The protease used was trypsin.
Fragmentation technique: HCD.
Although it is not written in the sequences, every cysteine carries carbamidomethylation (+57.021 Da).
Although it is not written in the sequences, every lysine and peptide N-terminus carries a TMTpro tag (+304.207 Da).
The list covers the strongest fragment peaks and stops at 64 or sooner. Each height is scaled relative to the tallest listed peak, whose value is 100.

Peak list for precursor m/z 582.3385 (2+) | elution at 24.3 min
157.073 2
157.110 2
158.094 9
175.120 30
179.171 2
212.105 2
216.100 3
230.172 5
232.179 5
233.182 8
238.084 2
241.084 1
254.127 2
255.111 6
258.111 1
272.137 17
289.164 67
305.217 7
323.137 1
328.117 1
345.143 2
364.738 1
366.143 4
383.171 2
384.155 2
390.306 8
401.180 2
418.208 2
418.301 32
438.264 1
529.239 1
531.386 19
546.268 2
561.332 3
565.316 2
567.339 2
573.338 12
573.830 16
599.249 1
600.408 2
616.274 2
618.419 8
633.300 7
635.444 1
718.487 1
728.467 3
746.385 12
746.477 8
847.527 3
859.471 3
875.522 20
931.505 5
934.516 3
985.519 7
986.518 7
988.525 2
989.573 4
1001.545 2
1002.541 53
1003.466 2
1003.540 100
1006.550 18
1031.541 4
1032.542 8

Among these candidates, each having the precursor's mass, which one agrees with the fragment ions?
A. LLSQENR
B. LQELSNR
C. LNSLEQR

A fits best. b and y ions with a match: 12 for A, 6 for B and 4 for C.

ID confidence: 99%
Peak identities: {"157.110": "y1-H2O", "158.094": "y1-NH3", "175.120": "y1", "216.100": "SQ internal", "258.111": "QE internal", "272.137": "y2-NH3", "289.164": "y2", "305.217": "whole tag", "345.143": "SQE internal", "390.306": "a1", "401.180": "y3-NH3", "418.208": "y3", "418.301": "b1", "529.239": "y4-NH3", "531.386": "b2", "546.268": "y4", "573.338": "parent-H2O++", "573.830": "parent-NH3++", "600.408": "b3-H2O", "616.274": "y5-NH3", "618.419": "b3", "633.300": "y5", "718.487": "a4", "728.467": "b4-H2O", "746.385": "y6", "746.477": "b4", "847.527": "a5", "875.522": "b5", "989.573": "b6"}